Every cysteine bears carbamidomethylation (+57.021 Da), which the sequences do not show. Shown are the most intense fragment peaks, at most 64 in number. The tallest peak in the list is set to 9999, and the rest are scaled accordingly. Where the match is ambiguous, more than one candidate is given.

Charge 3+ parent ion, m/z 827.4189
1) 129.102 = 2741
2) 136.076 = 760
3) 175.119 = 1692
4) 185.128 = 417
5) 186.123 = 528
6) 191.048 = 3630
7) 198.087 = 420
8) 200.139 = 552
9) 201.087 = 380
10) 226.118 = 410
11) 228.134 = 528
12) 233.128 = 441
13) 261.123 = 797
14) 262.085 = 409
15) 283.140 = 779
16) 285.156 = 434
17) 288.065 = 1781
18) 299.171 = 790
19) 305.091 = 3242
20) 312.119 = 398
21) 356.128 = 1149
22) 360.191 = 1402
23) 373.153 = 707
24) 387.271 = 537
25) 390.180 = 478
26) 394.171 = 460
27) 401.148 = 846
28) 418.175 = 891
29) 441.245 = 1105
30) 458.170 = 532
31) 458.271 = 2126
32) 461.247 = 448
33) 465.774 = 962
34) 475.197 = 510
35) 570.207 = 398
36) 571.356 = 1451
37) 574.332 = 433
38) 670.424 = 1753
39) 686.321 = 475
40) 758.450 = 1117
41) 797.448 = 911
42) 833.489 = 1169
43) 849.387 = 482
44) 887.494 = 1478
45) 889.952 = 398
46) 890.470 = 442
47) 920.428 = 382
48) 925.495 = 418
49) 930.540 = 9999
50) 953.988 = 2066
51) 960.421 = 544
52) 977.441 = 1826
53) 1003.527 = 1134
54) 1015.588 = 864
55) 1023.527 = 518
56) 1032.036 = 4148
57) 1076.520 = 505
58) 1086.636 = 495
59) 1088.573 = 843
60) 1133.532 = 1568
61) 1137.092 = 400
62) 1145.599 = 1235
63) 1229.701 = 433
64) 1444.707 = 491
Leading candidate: [+43.0058]-M[+15.9949]NLGVGAYRDDNGKPYVLPSVR, firm, 99%
PTMs: carbamylation on the N-terminus and oxidation on M1
Elemental formula: C107H170N32O34S
Precursor error: +2.9 ppm
Explained intensity: 68%
From protein: Aspartate aminotransferase, mitochondrial (GOT2, P00505)
Order not fixed by the main ion series: G6-D11, N12-K14, P19-V21
Identified fragments: Imm-Y = 136.08, y1 = 175.12, internal GK = 186.12, b1 = 191.05, internal NL-CO = 200.14, internal NL = 228.13, internal PY-CO = 233.13, internal PY = 261.12, internal NLG = 285.16, b2-NH3 = 288.07, b2 = 305.09, internal PYV = 360.19, a3 = 390.18, b3-NH3 = 401.15, b3 = 418.18, y4-NH3 = 441.25, b4-NH3 = 458.17, y4 = 458.27, y8 2+ = 465.77, b4 = 475.20, y5 = 571.36, y6 = 670.42, y7 = 833.49, y8 = 930.54, y17 2+ = 953.99, y18 2+ = 1003.53, y19-NH3 2+ = 1023.53, y19 2+ = 1032.04, y20 2+ = 1088.57, y21-NH3 2+ = 1137.09, y21 2+ = 1145.60, y11 = 1229.70

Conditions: Sample origin: Homo sapiens. Recorded for this sample: clinical group: histologically normal; time: fetal; material: ovary; extract: basic reversed-phase peptide fractionation; method: basic reversed-phase fractionation, LTQ Orbitrap Elite; fraction: 17. Proteins were subjected to digestion with trypsin. Fragmentation | HCD.